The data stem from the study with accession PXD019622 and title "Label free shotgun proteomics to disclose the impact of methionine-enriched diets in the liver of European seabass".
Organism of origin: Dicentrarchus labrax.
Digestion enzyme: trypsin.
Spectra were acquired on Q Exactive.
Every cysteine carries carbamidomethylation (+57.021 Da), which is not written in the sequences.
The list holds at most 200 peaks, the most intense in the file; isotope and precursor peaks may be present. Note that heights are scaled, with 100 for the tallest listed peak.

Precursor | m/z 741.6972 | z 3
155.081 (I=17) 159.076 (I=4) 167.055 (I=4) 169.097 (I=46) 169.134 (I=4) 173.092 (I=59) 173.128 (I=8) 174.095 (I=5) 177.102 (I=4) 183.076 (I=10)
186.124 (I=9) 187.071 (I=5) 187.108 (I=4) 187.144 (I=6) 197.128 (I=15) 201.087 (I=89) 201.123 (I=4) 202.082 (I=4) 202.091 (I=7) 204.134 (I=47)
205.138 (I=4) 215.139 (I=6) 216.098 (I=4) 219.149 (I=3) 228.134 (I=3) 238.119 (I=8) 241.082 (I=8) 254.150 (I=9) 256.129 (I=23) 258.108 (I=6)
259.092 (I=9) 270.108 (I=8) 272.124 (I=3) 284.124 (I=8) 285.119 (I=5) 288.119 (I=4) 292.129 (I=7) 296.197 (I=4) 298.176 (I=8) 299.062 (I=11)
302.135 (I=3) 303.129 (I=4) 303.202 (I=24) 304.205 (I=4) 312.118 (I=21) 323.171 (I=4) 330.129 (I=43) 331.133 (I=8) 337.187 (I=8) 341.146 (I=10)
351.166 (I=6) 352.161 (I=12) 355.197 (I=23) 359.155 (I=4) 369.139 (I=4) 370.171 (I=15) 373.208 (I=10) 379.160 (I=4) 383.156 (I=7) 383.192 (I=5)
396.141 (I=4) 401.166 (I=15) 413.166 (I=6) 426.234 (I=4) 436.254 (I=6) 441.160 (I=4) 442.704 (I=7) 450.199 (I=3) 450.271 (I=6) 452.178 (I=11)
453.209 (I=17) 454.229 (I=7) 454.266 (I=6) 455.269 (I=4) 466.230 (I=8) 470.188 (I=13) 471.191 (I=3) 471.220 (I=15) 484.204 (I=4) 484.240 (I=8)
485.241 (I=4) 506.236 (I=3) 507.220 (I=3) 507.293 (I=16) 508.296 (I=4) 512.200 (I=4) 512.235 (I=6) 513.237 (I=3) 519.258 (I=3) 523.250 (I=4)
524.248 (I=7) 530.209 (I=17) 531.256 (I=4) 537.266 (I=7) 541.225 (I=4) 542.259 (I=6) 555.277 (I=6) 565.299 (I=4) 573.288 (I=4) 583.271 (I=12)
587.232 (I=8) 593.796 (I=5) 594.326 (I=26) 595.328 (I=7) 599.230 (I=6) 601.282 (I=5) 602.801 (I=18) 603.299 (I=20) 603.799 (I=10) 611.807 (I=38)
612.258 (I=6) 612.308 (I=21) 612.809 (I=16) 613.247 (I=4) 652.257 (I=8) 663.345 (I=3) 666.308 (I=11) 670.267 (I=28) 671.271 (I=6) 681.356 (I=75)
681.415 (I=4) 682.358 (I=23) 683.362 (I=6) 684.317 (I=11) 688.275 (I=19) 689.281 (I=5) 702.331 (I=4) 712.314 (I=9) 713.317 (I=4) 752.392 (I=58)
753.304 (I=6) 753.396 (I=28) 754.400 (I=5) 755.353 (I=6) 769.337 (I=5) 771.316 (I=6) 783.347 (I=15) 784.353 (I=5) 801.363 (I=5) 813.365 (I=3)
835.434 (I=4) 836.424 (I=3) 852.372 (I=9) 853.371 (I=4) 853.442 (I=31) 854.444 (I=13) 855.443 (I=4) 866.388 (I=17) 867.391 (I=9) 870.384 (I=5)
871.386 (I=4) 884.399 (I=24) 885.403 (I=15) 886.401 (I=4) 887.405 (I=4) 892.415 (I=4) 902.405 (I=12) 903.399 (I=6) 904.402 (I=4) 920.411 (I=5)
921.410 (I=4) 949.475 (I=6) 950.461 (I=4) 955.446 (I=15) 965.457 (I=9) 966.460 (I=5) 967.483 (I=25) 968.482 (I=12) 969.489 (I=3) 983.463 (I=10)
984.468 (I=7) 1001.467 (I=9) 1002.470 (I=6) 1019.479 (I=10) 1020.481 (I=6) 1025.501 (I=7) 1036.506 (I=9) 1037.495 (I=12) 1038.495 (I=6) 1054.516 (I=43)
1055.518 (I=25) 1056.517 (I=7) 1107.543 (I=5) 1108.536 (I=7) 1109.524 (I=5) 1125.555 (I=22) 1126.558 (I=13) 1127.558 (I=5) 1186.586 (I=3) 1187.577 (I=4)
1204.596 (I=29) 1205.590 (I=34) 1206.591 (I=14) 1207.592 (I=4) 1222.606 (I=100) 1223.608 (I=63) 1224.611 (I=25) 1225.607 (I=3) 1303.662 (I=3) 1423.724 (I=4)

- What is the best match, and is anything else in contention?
  AEEAEGTITVPASNTASSGFVGK (prob. 0.99)

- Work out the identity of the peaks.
  internal GT = 159.08, internal PA = 169.10, internal VP-CO = 169.13, a2 = 173.09, internal TV-CO = 173.13, a2+i = 174.10, b2-H2O = 183.08, y2-H2O = 186.12, internal EG = 187.07, y2-NH3 = 187.11, internal TI-CO = 187.14, internal VP = 197.13, b2 = 201.09, internal TV = 201.12, internal SN = 202.08, b2+i = 202.09, y2 = 204.13, y2+i = 205.14, internal TI = 215.14, internal NT = 216.10, internal PAS-H2O = 238.12, internal EE-H2O = 241.08, y5^2 = 254.15, internal PAS = 256.13, internal AEG = 258.11, internal EE = 259.09, internal EGT-H2O = 270.11, internal SNT-H2O = 285.12, internal EGT = 288.12, internal SGF = 292.13, internal TVP = 298.18, a3 = 302.14, internal SNT = 303.13, y3 = 303.20, y3+i = 304.21, b3-H2O = 312.12, b3 = 330.13, b3+i = 331.13, internal VPAS = 355.20, internal AEGT = 359.16, internal PASN = 370.17, internal GTIT = 373.21, internal SSGF = 379.16, b4-H2O = 383.16, b4 = 401.17, y4 = 450.27, internal PASNT = 471.22, y5 = 507.29, y5+i = 508.30, b5-H2O = 512.20, b5 = 530.21, internal PASNTA = 542.26, b6 = 587.23, y6 = 594.33, y6+i = 595.33, y13-H2O^2 = 602.80, y13-NH3^2 = 603.30, y13-NH3^2+i = 603.80, y13^2 = 611.81, y13^2+i = 612.31, y13^2+2i = 612.81, y7-H2O = 663.35, b7-H2O = 670.27, b7-H2O+i = 671.27, y7 = 681.36, y7+i = 682.36, y7+2i = 683.36, b7 = 688.28, b7+i = 689.28, y8 = 752.39, y8+i = 753.40, y8+2i = 754.40, b8-H2O = 783.35, b8-H2O+i = 784.35, b8 = 801.36, y9-H2O = 835.43, y9 = 853.44, y9+i = 854.44, y9+2i = 855.44, b9-H2O = 884.40, b9-H2O+i = 885.40, b9-H2O+2i = 886.40, b9-H2O+3i = 887.41, b9 = 902.41, y10-H2O = 949.48, y10-NH3 = 950.46, y10 = 967.48, y10+i = 968.48, y10+2i = 969.49, b10-H2O = 983.46, b10-H2O+i = 984.47, y11-H2O = 1036.51, y11-NH3 = 1037.50, y11-NH3+i = 1038.50, y11 = 1054.52, y11+i = 1055.52, y11+2i = 1056.52, y12-H2O = 1107.54, y12-NH3 = 1108.54, y12 = 1125.56, y12+i = 1126.56, y12+2i = 1127.56, y13-H2O = 1204.60, y13-NH3 = 1205.59, y13-NH3+i = 1206.59, y13-NH3+2i = 1207.59, y13 = 1222.61, y13+i = 1223.61, y13+2i = 1224.61, y13+3i = 1225.61, y14-H2O = 1303.66